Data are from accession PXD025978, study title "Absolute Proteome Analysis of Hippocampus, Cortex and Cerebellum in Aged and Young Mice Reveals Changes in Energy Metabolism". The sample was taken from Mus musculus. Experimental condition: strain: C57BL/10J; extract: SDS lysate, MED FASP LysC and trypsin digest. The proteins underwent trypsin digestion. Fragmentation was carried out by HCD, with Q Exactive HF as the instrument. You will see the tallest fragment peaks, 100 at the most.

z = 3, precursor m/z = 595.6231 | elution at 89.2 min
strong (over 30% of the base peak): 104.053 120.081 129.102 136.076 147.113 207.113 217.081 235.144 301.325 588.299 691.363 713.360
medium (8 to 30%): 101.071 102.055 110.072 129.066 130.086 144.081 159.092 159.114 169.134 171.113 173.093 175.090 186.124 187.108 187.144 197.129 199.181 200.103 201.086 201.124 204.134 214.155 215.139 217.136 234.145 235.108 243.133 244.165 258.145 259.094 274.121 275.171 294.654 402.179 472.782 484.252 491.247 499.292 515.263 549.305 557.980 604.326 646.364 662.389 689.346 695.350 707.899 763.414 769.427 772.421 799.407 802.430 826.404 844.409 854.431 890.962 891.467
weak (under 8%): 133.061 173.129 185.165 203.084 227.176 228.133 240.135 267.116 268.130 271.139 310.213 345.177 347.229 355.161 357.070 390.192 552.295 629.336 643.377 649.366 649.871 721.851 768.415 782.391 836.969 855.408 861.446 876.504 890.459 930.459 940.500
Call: LTDFGFCAQITPEQSK
Confidence: 90%
Elemental formula: C79H121N19O26S
Calculated mass: 1783.8451 Da
Error: +1.3 ppm
Matched intensity: 28%
Cleavages seen: 7 of 15
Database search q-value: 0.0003
Ion assignments: imm Q = 101.071, imm E = 102.055, imm F = 120.081, y1-H2O = 129.102, y1-NH3 = 130.086, y1 = 147.113, y3-NH3^2 = 173.093, a2 = 187.144, b2-H2O = 197.129, b2 = 215.139, y2 = 234.145, y5^2 = 294.654, y6^2 = 345.177, internal PEQ = 355.161, y4 = 491.247, y5 = 588.299, y6 = 689.346, y7 = 802.430